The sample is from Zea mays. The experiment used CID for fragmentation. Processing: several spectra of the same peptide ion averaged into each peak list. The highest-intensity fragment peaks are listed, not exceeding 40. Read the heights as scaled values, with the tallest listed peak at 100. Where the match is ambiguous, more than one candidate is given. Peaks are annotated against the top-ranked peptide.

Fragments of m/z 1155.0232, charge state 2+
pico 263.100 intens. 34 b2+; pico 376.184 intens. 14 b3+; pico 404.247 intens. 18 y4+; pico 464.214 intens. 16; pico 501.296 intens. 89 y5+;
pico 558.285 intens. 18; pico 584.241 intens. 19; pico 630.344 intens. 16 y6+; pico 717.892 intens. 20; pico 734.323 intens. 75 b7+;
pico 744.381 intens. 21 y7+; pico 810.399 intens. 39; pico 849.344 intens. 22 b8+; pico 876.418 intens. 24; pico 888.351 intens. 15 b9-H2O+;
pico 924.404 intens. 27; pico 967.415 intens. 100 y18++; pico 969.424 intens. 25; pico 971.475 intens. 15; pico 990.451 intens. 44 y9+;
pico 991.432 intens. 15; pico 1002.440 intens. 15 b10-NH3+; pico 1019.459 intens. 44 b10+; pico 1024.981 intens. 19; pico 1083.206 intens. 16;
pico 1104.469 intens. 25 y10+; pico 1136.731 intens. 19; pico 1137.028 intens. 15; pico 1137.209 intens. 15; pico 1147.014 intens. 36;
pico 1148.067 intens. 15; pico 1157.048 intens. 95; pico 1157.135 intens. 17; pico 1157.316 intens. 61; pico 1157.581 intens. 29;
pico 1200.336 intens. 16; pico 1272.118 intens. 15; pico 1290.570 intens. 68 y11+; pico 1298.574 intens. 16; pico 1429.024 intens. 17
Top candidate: DFISN[+0.9840]GVDGIWNDMNEPAVSK (high, 99%)
Mods: deamidation on N5 | Matched intensity: 49% | Order not fixed by the main ion series: D1-F2, S4-V7, G9-I10, D13-M14, A18-K21